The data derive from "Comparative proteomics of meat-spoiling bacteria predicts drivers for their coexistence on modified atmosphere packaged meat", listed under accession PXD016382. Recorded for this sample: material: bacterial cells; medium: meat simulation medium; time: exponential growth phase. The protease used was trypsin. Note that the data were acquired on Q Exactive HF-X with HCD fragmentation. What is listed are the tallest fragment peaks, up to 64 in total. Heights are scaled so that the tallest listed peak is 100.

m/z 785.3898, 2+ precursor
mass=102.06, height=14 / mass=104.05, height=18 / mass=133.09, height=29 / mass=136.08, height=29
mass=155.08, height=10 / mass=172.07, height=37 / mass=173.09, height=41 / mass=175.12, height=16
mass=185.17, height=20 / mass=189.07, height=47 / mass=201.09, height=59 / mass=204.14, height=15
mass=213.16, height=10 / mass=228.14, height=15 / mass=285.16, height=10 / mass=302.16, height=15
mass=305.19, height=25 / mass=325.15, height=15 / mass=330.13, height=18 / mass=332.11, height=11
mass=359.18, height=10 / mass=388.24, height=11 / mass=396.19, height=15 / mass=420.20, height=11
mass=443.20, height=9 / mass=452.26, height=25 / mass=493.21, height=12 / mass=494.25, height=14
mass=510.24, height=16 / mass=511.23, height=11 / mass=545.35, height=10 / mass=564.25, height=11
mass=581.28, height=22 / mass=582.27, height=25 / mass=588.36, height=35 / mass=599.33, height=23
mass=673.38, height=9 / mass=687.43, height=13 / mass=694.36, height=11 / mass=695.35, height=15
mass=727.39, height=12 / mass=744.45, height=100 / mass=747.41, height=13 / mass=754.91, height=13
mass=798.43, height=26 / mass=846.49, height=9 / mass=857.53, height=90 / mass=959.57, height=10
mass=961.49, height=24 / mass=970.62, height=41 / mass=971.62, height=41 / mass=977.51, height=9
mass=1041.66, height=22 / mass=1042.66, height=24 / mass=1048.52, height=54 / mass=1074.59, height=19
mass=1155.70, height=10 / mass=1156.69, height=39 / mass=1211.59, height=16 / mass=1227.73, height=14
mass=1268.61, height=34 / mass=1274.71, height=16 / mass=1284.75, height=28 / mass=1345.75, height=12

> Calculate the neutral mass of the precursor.
That works out to 1568.765 Da: (m/z − 1.00728) × 2.

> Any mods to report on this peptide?
No modifications to list.

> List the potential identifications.
- MGLGYSYAQFFTGK (prob. 0.90)

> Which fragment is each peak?
204.14 y_2, 305.19 y_3, 452.26 y_4, 599.33 y_5, 727.39 y_6, 798.43 y_7, 961.49 y_8, 1048.52 y_9, 1211.59 y_10, 1268.61 y_11, 189.07 b_2, 302.16 b_3, 359.18 b_4, 228.14 int. GLG, 396.19 int. FFT, 510.24 int. YAQF, 104.05 M immonium, 136.08 Y immonium
Probably mixed in: GNLGANAILGVSIAAAR (2+, m/z 784.46): 172.07 b_2, 175.12 y_1, 285.16 b_3, 388.24 y_4, 588.36 y_6, 687.43 y_7, 744.45 y_8, 857.53 y_9, 970.62 y_10, 1041.66 y_11, 1155.70 y_12